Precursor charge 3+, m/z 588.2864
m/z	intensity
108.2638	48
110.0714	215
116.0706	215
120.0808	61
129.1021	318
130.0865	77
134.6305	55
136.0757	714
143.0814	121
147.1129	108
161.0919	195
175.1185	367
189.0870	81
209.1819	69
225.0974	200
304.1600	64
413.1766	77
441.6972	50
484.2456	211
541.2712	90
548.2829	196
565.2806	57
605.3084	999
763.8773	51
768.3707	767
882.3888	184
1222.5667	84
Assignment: STSHKPDEIYGMIER
Confidence in the match: 0.99
Alternatives: none found
Elemental formula: C75H119N21O26S
Mass error: +1.0 ppm
Cleavages seen: 9 of 14
Protein match: N(6)-adenosine-methyltransferase catalytic subunit METTL3 (METTL3, Q86U44)
Precursor neutral mass: 1761.837 Da
Order taken from the database: S1-T2, S3-H4, P6-E8, M12-I13
Fragment assignments: imm(H) (110.07), imm(Y) (136.08), a2 (161.09), y1 (175.12), b2 (189.09), int SH (225.10), y2 (304.16), b4 (413.18), b8^2 (441.70), b5 (541.27), y4 (548.28), y5 (605.31), y6 (768.37), b8 (882.39), y10 (1222.57)

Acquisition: Taxonomy: Homo sapiens. Recorded for this sample: run type: fraction series; material: kidney cortex biopsy, pooled; fraction: gel slice 11. The peptides come from proteins digested with trypsin. These spectra were measured on Q Exactive HF.